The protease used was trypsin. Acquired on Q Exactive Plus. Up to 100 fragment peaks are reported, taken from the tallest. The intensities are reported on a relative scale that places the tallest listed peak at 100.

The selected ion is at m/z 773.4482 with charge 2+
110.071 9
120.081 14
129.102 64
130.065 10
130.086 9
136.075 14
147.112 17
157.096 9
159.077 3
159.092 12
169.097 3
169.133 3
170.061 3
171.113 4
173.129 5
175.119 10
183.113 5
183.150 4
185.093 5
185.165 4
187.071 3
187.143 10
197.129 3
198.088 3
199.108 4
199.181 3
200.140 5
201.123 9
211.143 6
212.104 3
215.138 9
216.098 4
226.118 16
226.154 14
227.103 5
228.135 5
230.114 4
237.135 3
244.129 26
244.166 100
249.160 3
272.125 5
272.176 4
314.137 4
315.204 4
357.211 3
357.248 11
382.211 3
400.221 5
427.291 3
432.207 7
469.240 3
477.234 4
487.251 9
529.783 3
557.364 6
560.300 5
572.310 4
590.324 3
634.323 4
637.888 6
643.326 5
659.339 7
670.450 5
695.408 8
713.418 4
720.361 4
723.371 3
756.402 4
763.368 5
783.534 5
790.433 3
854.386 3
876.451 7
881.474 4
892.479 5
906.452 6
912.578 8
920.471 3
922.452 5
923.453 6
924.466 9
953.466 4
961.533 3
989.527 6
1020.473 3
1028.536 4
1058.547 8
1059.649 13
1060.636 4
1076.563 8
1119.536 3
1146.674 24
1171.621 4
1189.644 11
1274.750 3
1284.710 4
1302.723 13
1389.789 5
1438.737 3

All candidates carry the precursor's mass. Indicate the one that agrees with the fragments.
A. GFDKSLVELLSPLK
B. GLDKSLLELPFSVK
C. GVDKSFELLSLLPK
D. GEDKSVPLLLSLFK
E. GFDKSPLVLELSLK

C fits best.

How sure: secure
Labelled peaks: y1 +K (147.11); y2 +P (244.17); y3 +L (357.25); y5 +SL (557.36); y6 +L (670.45); y7 +L (783.53); y8 +E (912.58); y9 +F (1059.65); y10 +S (1146.67); y11 +K (1274.75); y11++ (637.89); y12 +D (1389.79); y12++ (695.41); b2 +GV (157.10); b3 +D (272.13); b4 +K (400.22); b5 +S (487.25); b6 +F (634.32); b7 +E (763.37); b8 +L (876.45); b9 +L (989.53); b10 +S (1076.56); b11 +L (1189.64); b12 +L (1302.72); y1-NH3 (130.09); y2-H2O (226.15); b4-H2O (382.21); b5-H2O (469.24); b10-H2O (1058.55); b10-H2O++ (529.78); b11-H2O (1171.62); b12-H2O (1284.71); a2 (129.10); a3 (244.13); a9 (961.53); int. LS-CO (173.13); int. LS-H2O (183.11); int. LP-CO (183.15); int. LS (201.12); int. LP (211.14); int. LLSL (427.29); int. SFEL (477.23); Imm-F (120.08)